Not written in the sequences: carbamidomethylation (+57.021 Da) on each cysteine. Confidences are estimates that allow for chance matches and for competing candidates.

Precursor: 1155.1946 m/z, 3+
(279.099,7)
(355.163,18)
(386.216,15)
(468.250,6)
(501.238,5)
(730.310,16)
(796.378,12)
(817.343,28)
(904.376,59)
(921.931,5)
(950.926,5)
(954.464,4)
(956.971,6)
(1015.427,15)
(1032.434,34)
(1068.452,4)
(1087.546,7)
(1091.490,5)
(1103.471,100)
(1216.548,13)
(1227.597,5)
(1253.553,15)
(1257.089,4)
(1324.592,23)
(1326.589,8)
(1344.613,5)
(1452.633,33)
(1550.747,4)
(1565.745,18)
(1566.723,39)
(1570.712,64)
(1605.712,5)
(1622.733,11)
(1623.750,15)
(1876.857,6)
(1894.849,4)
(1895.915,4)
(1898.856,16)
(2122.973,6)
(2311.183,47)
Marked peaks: y4 386.22, y5 501.24, y8 730.31, y9 817.34, y10 904.38, y11 1032.43, y12 1103.47, y13 1216.55, y14 1344.61, y16 1570.71, y20 1898.86, b2 279.10, b10 1253.55, b11 1324.59, b12 1452.63, b13 1565.75, b14 1622.73, y11-NH3 1015.43, y14-H2O 1326.59, y22-NH3 2122.97, b14-NH3 1605.71, b17-NH3 1876.86, internal PEQ 355.16, b14 13C 1623.75
Best hit: DYLGDFIEHYAQLGPSSPEQIAQSSGGDDGGPR, 99%
Modified residues: none
Chemical formula: C149H219N41O55
Calculated monoisotopic mass: 3462.5600 Da
Precursor error: +0.6 ppm
Explained intensity: 77%
Backbone bonds with an ion: 16 of 32
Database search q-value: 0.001
Species: Danio rerio
Order not shown by the fragments: D1-Y2, L3-Y10, P15-S17, P18-E19, G26-D28, G30-R33

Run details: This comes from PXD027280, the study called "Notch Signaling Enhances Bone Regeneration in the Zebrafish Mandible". The sample was taken from Danio rerio. Experimental condition: material: regenerating mandible tissue. The digesting enzyme was trypsin. The peptides were measured on Q Exactive HF. Note that fragments of known charge are reported as if singly charged.